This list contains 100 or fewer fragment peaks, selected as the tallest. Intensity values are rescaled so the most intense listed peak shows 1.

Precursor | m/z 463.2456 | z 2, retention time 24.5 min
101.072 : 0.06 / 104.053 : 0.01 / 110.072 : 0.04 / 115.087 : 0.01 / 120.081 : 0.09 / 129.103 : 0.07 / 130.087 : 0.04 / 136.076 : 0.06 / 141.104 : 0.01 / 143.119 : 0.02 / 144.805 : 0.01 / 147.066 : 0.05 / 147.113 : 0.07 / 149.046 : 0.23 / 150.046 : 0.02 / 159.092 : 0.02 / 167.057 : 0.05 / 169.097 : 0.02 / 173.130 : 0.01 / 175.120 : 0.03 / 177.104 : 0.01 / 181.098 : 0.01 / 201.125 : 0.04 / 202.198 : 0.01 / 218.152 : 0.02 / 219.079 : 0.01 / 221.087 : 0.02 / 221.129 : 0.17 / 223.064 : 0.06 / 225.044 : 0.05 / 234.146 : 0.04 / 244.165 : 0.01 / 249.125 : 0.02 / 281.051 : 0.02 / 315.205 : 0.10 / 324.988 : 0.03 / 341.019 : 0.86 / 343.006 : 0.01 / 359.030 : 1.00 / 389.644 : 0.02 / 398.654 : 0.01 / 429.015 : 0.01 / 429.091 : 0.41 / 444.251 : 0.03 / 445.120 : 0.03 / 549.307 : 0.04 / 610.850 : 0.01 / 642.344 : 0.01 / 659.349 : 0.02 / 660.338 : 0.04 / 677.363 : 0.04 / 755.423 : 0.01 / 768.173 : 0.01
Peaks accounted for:
147.113,y1 +K
218.152,y2 +A
315.205,y3 +P
549.307,y5 +SF
677.363,y6 +Q
249.125,b2 +TF
129.103,y1-18
130.087,y1-17
201.125,y2-17
659.349,y6-18
660.338,y6-17
221.129,a2
101.072,Q immonium
120.081,F immonium
Hits: {"TFQSFPAK": "99%"}
Modified residues: none
Chemical formula: C44H64N10O12
Calculated monoisotopic mass: 924.4705 Da
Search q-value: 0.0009
From protein: Octanoyltransferase, mitochondrial (LIP2, Q06005)
Taxon: Saccharomyces cerevisiae
Measured neutral mass: 924.477 Da

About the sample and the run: The sample was obtained from Saccharomyces cerevisiae. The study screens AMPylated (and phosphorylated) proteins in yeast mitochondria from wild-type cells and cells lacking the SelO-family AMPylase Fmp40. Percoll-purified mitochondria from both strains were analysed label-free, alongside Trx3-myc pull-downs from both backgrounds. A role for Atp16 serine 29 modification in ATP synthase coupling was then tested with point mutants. Recorded for this sample: material: mitochondria; genotype: fmp40 deletion; method: Orbitrap Exploris 480, DDA positive mode. The peptides result from digestion with trypsin. Which fragmentation method? HCD.